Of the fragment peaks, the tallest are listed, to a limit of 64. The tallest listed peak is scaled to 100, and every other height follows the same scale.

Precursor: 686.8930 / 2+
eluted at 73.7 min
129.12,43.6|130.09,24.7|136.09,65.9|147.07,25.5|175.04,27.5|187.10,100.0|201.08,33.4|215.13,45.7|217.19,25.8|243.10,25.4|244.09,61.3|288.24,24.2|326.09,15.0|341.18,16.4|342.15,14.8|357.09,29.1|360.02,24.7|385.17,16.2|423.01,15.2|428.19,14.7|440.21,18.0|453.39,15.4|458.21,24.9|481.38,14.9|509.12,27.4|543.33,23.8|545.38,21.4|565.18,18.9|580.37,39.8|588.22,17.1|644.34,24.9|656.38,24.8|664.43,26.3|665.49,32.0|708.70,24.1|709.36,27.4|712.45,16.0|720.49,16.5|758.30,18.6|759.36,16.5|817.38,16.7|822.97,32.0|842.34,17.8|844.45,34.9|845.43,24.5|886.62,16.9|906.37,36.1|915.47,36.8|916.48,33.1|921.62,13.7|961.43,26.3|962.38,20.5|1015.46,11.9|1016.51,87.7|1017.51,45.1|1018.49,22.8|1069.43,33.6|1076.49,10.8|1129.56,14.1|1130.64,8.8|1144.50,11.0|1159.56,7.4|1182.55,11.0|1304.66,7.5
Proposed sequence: [Carbamyl]-AEITASLVKELR (moderate, 75%)
Measured neutral mass: 1371.771 Da
Matched peaks: 175.04 = y1, 288.24 = y2, 545.38 = y4, 644.34 = y5, 844.45 = y7, 915.47 = y8, 1016.51 = y9, 1129.56 = y10, 244.09 = b2, 357.09 = b3, 543.33 = b10^2+, 440.21 = b4-H2O, 588.22 = a6, 458.21 = b4 or y8^2+, 845.43 = y7 isotope, 1017.51 = y9 isotope, 1130.64 = y10 isotope

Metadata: Digestion of the proteins employed trypsin. MS2 spectra: HCD, acquired on Orbitrap Fusion. Low-resolution MS/MS; allow 0.5 m/z on fragment masses.